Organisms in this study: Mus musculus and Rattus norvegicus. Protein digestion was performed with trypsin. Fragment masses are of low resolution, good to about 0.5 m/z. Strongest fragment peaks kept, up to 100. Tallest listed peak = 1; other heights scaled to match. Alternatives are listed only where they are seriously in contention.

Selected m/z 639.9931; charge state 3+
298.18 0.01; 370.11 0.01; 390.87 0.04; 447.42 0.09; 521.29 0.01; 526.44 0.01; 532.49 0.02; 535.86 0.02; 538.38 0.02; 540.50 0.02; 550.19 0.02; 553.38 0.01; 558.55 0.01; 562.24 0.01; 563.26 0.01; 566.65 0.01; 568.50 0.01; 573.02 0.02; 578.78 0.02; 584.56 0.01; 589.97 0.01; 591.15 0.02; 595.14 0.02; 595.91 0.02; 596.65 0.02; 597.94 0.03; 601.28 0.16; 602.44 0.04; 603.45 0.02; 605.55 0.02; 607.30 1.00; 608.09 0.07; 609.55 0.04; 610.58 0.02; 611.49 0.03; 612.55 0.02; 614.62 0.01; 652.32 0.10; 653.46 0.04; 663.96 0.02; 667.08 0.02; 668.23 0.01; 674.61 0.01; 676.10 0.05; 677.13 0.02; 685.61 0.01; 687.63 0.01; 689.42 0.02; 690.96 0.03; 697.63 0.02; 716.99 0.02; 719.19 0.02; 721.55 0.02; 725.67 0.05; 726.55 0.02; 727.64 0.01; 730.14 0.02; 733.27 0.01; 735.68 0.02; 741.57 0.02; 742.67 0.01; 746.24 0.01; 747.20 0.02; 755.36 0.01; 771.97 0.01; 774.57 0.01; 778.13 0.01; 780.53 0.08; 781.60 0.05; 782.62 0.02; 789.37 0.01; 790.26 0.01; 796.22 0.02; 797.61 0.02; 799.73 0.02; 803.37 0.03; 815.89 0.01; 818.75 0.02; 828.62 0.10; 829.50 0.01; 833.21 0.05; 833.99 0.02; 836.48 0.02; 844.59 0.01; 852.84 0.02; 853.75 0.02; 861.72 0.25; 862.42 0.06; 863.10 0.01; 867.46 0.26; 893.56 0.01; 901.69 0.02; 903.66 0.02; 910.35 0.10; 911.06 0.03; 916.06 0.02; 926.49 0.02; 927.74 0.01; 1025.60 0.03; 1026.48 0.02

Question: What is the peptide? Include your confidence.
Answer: VPGSQVEVNDIKNSFER (99%)

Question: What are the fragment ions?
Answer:
538.38	y4
652.32	y5
611.49	y10^2
676.10	y11^2
833.21	y14^2
861.72	y15^2
607.30	y16^3
1025.60	b10
690.96	b13^2
601.28	y16-18^3
910.35	y16^2 or b9
653.46	y5 iso1

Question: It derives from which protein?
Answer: SLIT-ROBO Rho GTPase-activating protein 3 (Srgap3, Q812A2, Mus musculus), residues 543 to 559 (not unique: other genes encoding it, 1).

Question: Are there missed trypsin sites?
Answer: n = 1; after K12.